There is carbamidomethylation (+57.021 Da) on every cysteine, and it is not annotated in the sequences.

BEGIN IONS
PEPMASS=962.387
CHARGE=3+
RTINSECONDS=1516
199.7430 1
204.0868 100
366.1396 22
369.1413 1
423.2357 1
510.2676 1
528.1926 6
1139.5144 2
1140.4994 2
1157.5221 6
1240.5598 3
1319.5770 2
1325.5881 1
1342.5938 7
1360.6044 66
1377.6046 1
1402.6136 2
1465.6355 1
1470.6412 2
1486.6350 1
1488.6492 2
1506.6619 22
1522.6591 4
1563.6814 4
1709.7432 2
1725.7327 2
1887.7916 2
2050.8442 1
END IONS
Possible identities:
1. EEQFN[Glycan:HexNAc3Hex6Fuc1]STFR (90%)
Molecular formula: C116H181N17O67 | Theoretical neutral mass: 2884.1279 Da | Explained intensity: 88% | Source protein: Immunoglobulin heavy constant gamma 2 (IGHG2, P01859) | Residues: 172-180 | Protein's organism: Homo sapiens | Observed mass: 2884.139 Da | Order taken from the database: E1-N5, T7-R9
Marked peaks: 423.2357 [y3] | 510.2676 [y4] | 369.1413 [b3-H2O] | 204.0868 [oxonium HexNAc] | 366.1396 [oxonium HexHexNAc] | 528.1926 [oxonium Hex2HexNAc] | 1157.5221 [Y0] | 1360.6044 [Y1] | 1506.6619 [Y1+Fuc] | 1563.6814 [Y2] | 1709.7432 [Y2+Fuc] | 1725.7327 [Y3] | 1887.7916 [Y4]

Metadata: The sample originates from Homo sapiens. Sample conditions: strain: U2OS expressing HA-RelA; material: HA-RelA immunoprecipitate from cell lysate; genotype: stable HA-RelA expression; extract: TiO2 phosphopeptide enrichment; medium: DMEM with 10% fetal bovine serum. For digestion, trypsin was used. Fragment spectra were generated by CID and measured on Q Exactive HF.